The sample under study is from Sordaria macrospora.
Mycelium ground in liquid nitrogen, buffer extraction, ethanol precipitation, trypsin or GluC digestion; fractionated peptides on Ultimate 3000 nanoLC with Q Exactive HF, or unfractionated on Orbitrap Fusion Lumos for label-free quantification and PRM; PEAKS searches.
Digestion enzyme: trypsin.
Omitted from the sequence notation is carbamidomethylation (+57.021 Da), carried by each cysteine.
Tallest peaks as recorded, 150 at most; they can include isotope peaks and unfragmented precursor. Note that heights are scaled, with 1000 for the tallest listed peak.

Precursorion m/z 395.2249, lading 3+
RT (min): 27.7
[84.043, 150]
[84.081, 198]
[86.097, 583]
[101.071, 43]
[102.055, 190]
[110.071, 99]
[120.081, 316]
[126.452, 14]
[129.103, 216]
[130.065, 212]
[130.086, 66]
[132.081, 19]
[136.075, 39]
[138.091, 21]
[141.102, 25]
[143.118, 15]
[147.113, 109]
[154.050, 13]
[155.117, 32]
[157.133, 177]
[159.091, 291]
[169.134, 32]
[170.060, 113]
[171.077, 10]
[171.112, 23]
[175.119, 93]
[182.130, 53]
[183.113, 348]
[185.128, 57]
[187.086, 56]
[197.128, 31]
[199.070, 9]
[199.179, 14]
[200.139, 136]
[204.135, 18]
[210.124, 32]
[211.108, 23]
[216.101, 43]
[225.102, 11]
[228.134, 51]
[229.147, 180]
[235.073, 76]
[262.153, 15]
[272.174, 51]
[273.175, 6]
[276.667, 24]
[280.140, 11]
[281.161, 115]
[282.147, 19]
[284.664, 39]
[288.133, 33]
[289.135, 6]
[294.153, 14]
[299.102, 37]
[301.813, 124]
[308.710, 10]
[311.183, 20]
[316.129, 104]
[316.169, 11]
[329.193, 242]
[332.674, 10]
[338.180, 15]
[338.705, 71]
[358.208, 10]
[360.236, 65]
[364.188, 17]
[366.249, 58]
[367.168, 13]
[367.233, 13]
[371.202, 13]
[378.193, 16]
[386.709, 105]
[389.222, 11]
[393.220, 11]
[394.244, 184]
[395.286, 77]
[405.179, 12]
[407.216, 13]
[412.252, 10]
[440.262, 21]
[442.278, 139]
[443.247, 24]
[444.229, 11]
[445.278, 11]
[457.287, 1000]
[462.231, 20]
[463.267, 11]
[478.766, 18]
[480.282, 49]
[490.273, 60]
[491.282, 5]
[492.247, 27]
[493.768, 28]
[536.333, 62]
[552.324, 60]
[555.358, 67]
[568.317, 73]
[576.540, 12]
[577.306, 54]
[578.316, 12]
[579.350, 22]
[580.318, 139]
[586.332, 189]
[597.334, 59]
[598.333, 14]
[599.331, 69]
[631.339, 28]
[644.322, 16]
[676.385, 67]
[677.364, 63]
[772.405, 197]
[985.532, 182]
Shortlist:
1. QVALWEPGRK, probability 99%
Chemical formula: C54H86N16O14 | Error: +1.6 ppm | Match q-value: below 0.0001 | From protein: Coronin (SMACR_02227, A0A8S8ZN49) | Organism: Sordaria macrospora
Assigned peaks: [(147.113, "y1 +K"), (360.236, "y3 +GR"), (457.287, "y4 +P"), (229.147, "y4++"), (586.332, "y5 +E"), (772.405, "y6 +W"), (386.709, "y6++"), (443.247, "y7++ +L"), (478.766, "y8++ +A"), (228.134, "b2 +QV"), (412.252, "b4 +AL"), (129.103, "y1-H2O"), (130.086, "y1-NH3"), (440.262, "y4-NH3"), (568.317, "y5-H2O"), (284.664, "y5-H2O++"), (378.193, "y6-NH3++"), (210.124, "b2-H2O"), (211.108, "b2-NH3"), (281.161, "b3-H2O"), (282.147, "b3-NH3"), (580.318, "b5-H2O"), (101.071, "a1"), (200.139, "a2"), (389.222, "parent-H2O+++"), (143.118, "int VA-CO"), (157.133, "int AL-CO"), (171.112, "int VA"), (185.128, "int AL"), (288.133, "int WE-CO"), (311.183, "int PGR"), (316.129, "int WE"), (84.043, "immonium E-H2O"), (84.081, "immonium K-NH3"), (86.097, "immonium L/I"), (102.055, "immonium E"), (159.091, "immonium W"), (289.135, "int WE-CO 13C")]